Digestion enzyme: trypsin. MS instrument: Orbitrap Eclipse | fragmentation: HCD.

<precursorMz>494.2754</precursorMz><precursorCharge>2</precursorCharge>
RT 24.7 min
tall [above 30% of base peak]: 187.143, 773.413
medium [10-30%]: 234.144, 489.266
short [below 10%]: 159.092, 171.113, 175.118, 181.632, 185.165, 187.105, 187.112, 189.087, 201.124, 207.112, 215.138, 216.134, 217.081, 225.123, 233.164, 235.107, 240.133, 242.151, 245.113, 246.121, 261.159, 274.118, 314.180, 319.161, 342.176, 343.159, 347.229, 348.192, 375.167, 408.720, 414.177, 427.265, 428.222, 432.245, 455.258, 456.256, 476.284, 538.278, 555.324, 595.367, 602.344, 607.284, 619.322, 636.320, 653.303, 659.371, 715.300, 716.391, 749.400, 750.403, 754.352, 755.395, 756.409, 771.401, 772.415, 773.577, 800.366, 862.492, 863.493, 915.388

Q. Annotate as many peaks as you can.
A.
- y(3)+ +GDK, 319.161
- y(4)+ +I, 432.245
- y(5)+ +G, 489.266
- y(6)+ +I, 602.344
- y(7)+ +G, 659.371
- y(8)+ +G, 716.391
- y(9)+ +G, 773.413
- b(2)+ +TI, 215.138
- y(2)-NH3+, 245.113
- a(2)+, 187.143
- internal IG, 171.113
- internal GIGD, 343.159

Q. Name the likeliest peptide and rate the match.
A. TIGGGIGIGDK
Match probability: 99%